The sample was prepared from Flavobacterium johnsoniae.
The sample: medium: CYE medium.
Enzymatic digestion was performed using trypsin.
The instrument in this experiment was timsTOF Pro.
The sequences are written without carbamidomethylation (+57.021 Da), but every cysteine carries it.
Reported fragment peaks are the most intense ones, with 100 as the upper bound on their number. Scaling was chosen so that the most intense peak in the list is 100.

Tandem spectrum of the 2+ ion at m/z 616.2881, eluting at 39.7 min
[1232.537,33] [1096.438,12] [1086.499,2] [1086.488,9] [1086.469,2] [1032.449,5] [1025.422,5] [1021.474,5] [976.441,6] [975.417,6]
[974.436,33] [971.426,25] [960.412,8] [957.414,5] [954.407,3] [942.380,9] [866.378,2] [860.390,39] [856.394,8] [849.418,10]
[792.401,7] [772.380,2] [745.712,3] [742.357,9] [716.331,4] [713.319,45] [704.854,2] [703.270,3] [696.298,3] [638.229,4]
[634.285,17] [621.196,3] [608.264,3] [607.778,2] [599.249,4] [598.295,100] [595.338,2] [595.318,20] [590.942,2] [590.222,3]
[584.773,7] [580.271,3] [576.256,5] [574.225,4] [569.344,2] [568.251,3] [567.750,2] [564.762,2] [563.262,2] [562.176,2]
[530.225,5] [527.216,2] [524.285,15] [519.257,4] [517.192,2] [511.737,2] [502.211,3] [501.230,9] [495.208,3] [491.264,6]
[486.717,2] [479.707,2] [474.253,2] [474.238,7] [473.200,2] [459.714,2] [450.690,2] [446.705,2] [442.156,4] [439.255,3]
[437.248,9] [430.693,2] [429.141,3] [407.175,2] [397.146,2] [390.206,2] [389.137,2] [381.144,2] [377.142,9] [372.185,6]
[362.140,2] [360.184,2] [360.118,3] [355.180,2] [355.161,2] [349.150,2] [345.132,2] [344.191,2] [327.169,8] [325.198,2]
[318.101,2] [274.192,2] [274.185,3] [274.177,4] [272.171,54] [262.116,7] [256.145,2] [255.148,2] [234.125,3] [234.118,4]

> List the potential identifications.
1) SGINFDPNDPR (confidence 0.99)

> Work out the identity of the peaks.
m/z 272.17: y2
m/z 598.30: y5
m/z 713.32: y6
m/z 860.39: y7
m/z 430.69: y7²⁺
m/z 974.44: y8
m/z 372.19: b4
m/z 519.26: b5
m/z 634.29: b6
m/z 960.41: b9
m/z 255.15: y2-NH3
m/z 696.30: y6-NH3
m/z 957.41: y8-NH3
m/z 355.16: b4-NH3
m/z 942.38: b9-H2O
m/z 344.19: a4
m/z 491.26: a5
m/z 607.78: parent-NH3²⁺
m/z 442.16: DPND internal
Another precursor seems to contribute: FNDNM[+15.9949]ASYVR, charge 2, m/z 616.77; its peaks: b2 262.12, y3 437.25, y4 524.29, y5 595.32, y6 742.36, y7 856.39, y8 971.43